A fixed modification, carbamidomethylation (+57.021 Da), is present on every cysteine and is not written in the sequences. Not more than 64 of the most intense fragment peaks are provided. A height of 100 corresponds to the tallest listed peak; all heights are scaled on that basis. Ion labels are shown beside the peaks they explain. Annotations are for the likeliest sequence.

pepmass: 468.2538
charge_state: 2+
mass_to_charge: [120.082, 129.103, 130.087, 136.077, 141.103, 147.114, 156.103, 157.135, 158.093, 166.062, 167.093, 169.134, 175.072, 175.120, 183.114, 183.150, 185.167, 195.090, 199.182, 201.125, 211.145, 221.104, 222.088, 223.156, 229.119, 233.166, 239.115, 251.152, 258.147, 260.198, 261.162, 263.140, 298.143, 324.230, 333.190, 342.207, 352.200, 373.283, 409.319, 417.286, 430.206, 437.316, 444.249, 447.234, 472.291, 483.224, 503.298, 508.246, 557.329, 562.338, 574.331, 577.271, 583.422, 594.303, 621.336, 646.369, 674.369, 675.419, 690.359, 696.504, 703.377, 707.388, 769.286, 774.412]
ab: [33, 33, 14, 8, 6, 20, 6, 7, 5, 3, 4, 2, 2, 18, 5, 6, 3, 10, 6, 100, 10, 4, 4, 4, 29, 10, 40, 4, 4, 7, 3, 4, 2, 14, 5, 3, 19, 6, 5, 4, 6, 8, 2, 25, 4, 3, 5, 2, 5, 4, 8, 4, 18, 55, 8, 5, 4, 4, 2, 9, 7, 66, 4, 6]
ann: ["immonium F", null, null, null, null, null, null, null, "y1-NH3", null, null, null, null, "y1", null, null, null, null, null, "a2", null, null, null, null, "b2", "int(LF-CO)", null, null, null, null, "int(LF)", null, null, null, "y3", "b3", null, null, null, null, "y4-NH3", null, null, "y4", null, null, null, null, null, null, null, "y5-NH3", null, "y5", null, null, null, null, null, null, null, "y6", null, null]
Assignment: DILFNSAR
Estimated confidence: 99%
PTMs: none
Molecular formula: C41H66N12O13
Calculated monoisotopic mass: 934.4872 Da
Error: +6.2 ppm
Matched intensity: 49%
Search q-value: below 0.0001
Measured neutral mass: 934.493 Da

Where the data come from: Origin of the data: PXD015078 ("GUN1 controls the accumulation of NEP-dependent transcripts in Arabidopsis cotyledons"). Species: Arabidopsis thaliana. Conditions of this sample: strain: Col-0; genotype: wild type; material: seedlings (cotyledons); treatment: lincomycin; time: 6 days after sowing; extract: soluble protein fraction. Digestion of the proteins employed trypsin. MS instrument: Q Exactive.